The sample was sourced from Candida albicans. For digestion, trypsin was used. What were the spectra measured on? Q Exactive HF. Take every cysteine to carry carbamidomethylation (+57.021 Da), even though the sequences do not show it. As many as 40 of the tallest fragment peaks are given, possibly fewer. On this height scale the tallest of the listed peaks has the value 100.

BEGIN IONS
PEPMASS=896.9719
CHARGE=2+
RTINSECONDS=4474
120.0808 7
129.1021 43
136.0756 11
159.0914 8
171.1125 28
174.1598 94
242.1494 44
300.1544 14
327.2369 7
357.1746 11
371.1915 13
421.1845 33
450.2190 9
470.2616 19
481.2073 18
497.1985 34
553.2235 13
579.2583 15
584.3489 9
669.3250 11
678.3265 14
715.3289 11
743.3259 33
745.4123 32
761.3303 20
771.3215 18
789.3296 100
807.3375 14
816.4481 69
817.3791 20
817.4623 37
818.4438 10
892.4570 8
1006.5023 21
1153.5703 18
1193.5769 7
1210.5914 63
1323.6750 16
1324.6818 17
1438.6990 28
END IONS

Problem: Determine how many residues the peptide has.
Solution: The peptide has 17 residues.

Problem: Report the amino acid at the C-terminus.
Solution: Lysine [K].

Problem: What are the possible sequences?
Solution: VAALDLGFNTLVEDSTK (prob. 99%)

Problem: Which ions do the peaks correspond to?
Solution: 1210.5914: y11; 242.1494: b3; 129.1021: y1-H2O; 1438.6990: y13; 171.1125: b2; 1006.5023: y9; 470.2616: b5; 1153.5703: y10; 1324.6818: y12 13C; 1323.6750: y12; 579.2583: y5; 300.1544: internal ALD; 678.3265: y6; 371.1915: internal AALD; 450.2190: y4; 892.4570: y8; 120.0808: imm(F)